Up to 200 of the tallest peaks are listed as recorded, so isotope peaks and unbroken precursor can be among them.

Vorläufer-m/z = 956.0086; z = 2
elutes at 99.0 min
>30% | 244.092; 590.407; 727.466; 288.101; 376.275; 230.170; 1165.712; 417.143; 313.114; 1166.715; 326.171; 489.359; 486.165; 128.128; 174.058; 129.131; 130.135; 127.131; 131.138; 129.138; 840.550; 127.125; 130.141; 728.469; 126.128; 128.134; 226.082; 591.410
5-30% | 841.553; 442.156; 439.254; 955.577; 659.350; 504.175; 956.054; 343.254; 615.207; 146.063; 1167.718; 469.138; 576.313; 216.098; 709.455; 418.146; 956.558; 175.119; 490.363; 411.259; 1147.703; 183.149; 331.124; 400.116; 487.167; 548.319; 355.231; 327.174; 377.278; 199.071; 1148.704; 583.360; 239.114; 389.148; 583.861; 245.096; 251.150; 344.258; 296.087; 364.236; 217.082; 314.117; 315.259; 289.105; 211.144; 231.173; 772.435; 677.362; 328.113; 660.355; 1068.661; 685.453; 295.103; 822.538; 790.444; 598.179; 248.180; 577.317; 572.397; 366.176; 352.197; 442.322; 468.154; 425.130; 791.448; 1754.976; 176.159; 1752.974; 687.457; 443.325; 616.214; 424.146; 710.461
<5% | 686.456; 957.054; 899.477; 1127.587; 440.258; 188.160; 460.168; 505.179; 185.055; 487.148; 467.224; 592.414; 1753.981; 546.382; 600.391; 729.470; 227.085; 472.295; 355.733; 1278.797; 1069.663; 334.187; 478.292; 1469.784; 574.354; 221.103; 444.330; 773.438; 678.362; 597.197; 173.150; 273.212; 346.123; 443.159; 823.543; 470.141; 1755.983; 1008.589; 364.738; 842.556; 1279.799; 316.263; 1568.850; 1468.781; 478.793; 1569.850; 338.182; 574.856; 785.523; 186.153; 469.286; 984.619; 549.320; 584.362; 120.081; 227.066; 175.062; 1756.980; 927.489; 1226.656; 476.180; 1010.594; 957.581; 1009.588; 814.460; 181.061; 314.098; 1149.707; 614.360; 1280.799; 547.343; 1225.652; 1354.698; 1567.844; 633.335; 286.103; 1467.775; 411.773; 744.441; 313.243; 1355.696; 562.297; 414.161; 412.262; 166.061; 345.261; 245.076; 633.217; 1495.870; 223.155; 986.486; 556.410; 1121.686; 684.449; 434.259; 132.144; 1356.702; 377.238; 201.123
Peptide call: [+42.0106]-MNESEIPIDIHTLK[+229.1629]
Conf.: near certain
Modifications: acetylation on the N-terminus and a TMT 6/10/11-plex tag on K14 | Theoretical neutral mass: 1910.0022 Da | Source protein: CDK5RAP3 protein homolog (CG30291, Q95SK3) | Residues: 1-14 | Protein's organism: Drosophila melanogaster | Neutral mass: 1910.003 Da
What each peak is: reporter ion (126.128), reporter ion (127.125), reporter ion (127.131), reporter ion (128.128), reporter ion (128.134), reporter ion (129.131), reporter ion (129.138), reporter ion (130.135), reporter ion (130.141), reporter ion (131.138), a1 (146.063), b1 (174.058), b1 iso1 (175.062), IP-CO internal (183.149), ES-H2O internal (199.071), IP internal (211.144), NE-CO internal (216.098), ES internal (217.082), HT-H2O internal (221.103), IH-CO internal (223.155), NE-H2O internal (226.082), NE-H2O internal iso1 (227.085), cleaved tag (230.170), cleaved tag iso1 (231.173), HT internal (239.114), NE internal (244.092), NE internal iso1 (245.096), IH internal (251.150), b2 (288.101), b2 iso1 (289.105), NES-H2O internal (313.114), NES-H2O internal iso1 (314.117), PID internal (326.171), PID internal iso1 (327.174), ESE-H2O internal (328.113), NES internal (331.124), IHT-H2O internal (334.187), ESE internal (346.123), IHT internal (352.197), DIH internal (366.176), y1 (376.275), y1 iso1 (377.278), a3 (389.148), b3-NH3 (400.116), b3 (417.143), b3 iso1 (418.146), IPID internal (439.254), IPID internal iso1 (440.258), NESE internal (460.168), DIHT internal (467.224), a4 (476.180), b4-H2O (486.165), b4-NH3 (487.148), b4-H2O iso1 (487.167), y2 (489.359), y2 iso1 (490.363), b4 (504.175), b4 iso1 (505.179), y3-H2O (572.397), y8-H2O²⁺ (574.354), y8-H2O²⁺ iso1 (574.856), PIDIH internal (576.313), PIDIH internal iso1 (577.317), y8²⁺ (583.360), y8²⁺ iso1 (583.861), y8²⁺ iso2 (584.362), y3 (590.407), y3 iso1 (591.410), y3 iso2 (592.414), b5-H2O (615.207), b5-H2O iso1 (616.214), b5 (633.217), PIDIHT internal (677.362), PIDIHT internal iso1 (678.362), y4-H2O (709.455), y4-H2O iso1 (710.461), y4 (727.466), y4 iso1 (728.469), y4 iso2 (729.470), y5-H2O (822.538), y5-H2O iso1 (823.543), y5 (840.550), y5 iso1 (841.553), y5 iso2 (842.556), y7 (1068.661), y7 iso1 (1069.663), y8-H2O (1147.703), y8-H2O iso1 (1148.704), y8-H2O iso2 (1149.707), y8 (1165.712), y8 iso1 (1166.715), y8 iso2 (1167.718), y9 (1278.797), y9 iso1 (1279.799), y9 iso2 (1280.799)

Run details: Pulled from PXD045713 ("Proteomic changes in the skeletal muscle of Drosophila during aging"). Sample: Drosophila melanogaster. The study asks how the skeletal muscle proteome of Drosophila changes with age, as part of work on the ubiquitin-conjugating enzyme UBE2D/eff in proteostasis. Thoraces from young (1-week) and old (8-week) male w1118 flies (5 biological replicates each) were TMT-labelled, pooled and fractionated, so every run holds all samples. Experimental condition: run type: fraction series; strain: w1118; material: thorax (skeletal muscle), male; mixed conditions: age 1 week and 8 weeks; fraction: 9. Enzyme used for proteolysis: trypsin. Spectra from Orbitrap Fusion, fragmentation method HCD.